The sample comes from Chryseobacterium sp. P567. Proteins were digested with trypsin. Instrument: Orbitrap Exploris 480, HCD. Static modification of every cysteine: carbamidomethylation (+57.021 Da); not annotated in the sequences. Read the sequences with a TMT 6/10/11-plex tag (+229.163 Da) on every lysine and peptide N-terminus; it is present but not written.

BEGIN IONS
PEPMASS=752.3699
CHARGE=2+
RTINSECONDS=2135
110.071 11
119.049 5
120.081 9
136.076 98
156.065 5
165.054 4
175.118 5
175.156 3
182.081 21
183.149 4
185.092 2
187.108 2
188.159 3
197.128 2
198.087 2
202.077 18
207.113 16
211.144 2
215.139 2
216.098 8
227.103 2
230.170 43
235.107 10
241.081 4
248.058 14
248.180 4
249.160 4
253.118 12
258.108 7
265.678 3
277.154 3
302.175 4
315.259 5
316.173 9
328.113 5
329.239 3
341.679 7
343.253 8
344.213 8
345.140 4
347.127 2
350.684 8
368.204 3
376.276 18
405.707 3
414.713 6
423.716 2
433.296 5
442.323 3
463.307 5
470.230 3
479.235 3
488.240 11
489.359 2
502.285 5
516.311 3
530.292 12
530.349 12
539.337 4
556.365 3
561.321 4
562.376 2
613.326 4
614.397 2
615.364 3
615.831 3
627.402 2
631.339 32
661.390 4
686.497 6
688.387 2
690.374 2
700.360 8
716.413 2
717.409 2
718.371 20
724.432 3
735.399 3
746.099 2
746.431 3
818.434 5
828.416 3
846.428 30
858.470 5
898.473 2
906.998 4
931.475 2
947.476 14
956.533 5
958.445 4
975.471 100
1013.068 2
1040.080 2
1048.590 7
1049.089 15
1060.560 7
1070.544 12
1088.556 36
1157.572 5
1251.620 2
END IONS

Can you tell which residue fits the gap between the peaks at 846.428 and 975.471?
Gap 129.043: glutamate (E), residue mass 129.043.

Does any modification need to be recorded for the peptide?
Modifications to report: none.

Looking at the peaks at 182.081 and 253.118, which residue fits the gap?
The match is alanine (A): gap 71.037, residue mass 71.037.

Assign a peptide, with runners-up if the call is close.
#1 NWTSQELYAY - 99%

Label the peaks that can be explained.
136.076 = immonium Y | 182.081 = y_1 | 198.087 = internal SQ-H2O | 216.098 = internal SQ | 230.170 = tag ion | 235.107 = y_2-H2O | 249.160 = internal LY-CO | 253.118 = y_2 | 258.108 = internal QE | 277.154 = internal LY | 344.213 = b_1 | 345.140 = internal SQE | 530.292 = b_2 | 613.326 = b_3-H2O | 631.339 = b_3 | 690.374 = a_4 | 700.360 = b_4-H2O | 718.371 = b_4 | 818.434 = a_5 | 828.416 = b_5-H2O | 846.428 = b_5 | 947.476 = a_6 | 958.445 = b_6-NH3 | 975.471 = b_6 | 1060.560 = a_7 | 1070.544 = b_7-H2O | 1088.556 = b_7 | 1251.620 = b_8

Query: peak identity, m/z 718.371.
You are looking at b_4 at m/z 718.371, which corresponds to the first 4 residues (NWTS), charge 1+.